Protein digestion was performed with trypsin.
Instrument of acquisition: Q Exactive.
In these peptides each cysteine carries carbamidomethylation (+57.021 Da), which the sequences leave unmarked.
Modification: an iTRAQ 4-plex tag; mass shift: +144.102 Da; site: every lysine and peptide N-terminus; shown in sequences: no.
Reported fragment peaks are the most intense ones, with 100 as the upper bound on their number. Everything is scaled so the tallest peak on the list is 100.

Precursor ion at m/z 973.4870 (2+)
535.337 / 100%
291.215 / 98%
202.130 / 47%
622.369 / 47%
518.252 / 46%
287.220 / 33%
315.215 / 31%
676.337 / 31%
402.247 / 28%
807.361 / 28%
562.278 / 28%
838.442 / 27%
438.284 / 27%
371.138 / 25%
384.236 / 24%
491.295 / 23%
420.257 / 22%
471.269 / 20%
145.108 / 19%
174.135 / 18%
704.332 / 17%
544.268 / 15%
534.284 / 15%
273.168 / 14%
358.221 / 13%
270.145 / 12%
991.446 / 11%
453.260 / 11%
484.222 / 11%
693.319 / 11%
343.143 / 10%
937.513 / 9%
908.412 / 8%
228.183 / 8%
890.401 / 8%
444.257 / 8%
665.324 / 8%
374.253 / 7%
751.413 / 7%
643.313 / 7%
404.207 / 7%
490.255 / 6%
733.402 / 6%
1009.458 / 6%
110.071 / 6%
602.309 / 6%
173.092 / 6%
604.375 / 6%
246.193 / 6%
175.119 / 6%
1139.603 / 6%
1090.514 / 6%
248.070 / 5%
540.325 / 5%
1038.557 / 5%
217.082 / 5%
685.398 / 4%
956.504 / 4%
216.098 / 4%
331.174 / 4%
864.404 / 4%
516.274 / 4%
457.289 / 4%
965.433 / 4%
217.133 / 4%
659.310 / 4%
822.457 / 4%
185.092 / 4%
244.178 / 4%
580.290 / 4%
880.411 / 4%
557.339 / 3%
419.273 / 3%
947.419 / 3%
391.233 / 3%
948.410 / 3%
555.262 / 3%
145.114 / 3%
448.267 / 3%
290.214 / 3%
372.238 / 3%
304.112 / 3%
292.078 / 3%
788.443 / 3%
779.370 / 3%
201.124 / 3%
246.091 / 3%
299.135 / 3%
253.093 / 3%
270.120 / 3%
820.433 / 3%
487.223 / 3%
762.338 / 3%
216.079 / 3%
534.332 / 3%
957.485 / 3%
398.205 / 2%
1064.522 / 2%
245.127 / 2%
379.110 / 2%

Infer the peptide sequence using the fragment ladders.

Precursor at m/z 973.4870 and 2+, hence neutral mass 1944.959 Da.

Here is the y series, read from the C-terminus and starting from water plus a proton (19.018):
y1 291.215: +272.197 = K(+144.10)
y2 438.284: +147.069 = F
y3 535.337: +97.053 = P
y4 622.369: +87.032 = S
y5 751.413: +129.044 = E
y6 838.442: +87.029 = S
y7 937.513: +99.071 = V
y8 1038.557: +101.044 = T
y9 1139.603: +101.046 = T
The gap from the last y ion to the whole peptide (MH+) is 806.36, which corresponds to an open gap

Reading the b ions from the N-terminus, with a proton (1.007) as the start:
b1 202.130: +201.123 = G with the terminal +144.10
b2 315.215: +113.085 = L/I
b3 402.247: +87.032 = S
b4 562.278: +160.031 = C(+57.02)
b5 693.319: +131.041 = M
b6 807.361: +114.042 = N
b7 908.412: +101.051 = T
b8 1009.458: +101.046 = T

This spectrum was matched to GISCMNTTVSESPFK, which has a computed mass of 1944.953 Da. The mass differences alone cannot distinguish L from I.

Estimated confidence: firm, 99%
Fragment annotation: y1 291.215, y2 438.284, y3 535.337, y4 622.369, y5 751.413, y6 838.442, y7 937.513, y8 1038.557, y9 1139.603, b1 202.130, b2 315.215, b3 402.247, b4 562.278, b5 693.319, b6 807.361, b7 908.412, b8 1009.458, y5-H2O 733.402, y6-H2O 820.433, y14-NH3^2 864.404, b3-H2O 384.236, b4-H2O 544.268, b7-H2O 890.401, b8-H2O 991.446, b9-H2O 1090.514, a1 174.135, a2 287.220, a3 374.253, a4 534.284, a5 665.324, a6 779.370, a7 880.411, int. SP 185.092, int. IS 201.124, int. NT 216.098, int. SE 217.082, int. PF-CO 217.133, int. PF 245.127, int. MN 246.091, int. SC 248.070, int. CM 292.078, int. SES 304.112, int. SCM 379.110, whole tag 145.108